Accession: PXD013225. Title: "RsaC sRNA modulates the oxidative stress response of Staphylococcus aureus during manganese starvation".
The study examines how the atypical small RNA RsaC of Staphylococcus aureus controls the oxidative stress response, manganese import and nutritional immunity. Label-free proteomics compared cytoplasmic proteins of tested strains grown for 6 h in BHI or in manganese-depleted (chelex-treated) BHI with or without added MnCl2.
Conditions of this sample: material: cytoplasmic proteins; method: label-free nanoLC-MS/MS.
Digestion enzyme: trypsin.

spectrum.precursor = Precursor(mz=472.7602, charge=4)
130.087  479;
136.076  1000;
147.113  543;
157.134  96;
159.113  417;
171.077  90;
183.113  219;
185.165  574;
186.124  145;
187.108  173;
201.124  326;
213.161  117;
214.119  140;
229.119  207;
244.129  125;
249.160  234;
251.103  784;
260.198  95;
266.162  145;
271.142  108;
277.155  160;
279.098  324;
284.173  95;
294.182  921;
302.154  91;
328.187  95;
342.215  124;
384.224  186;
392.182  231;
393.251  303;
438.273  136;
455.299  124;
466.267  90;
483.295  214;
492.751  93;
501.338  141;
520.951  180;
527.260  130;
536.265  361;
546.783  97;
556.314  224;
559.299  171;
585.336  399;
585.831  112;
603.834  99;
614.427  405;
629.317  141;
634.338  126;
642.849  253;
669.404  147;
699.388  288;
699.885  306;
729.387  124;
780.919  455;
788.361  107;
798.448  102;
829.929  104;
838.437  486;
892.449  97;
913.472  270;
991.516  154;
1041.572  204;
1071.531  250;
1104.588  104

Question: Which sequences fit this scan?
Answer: VLDYLDKKDELYVFK (prob. 0.99)

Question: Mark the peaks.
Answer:
* 147.113 = y1+
* 294.182 = y2+
* 393.251 = y3+
* 556.314 = y4+
* 669.404 = y5+
* 798.448 = y6+
* 913.472 = y7+
* 1041.572 = y8+
* 585.336 = y9++
* 642.849 = y10++
* 699.388 = y11++
* 780.919 = y12++
* 520.951 = y12+++
* 838.437 = y13++
* 559.299 = y13+++
* 213.161 = b2+
* 328.187 = b3+
* 130.087 = y1-NH3+
* 277.155 = y2-NH3+
* 634.338 = y10-NH3++
* 829.929 = y13-NH3++
* 185.165 = a2+
* 201.124 = int. LD-CO
* 229.119 = int. LD
* 244.129 = int. DK
* 251.103 = int. DY-CO
* 279.098 = int. DY
* 392.182 = int. LDY
* 136.076 = imm Y
* 699.885 = y11++ 13C

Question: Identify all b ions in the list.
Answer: b2 and b3.

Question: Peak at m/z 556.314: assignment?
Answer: The peak at m/z 556.314 comes from y4+, that is, the last 4 residues (YVFK), charge 1+.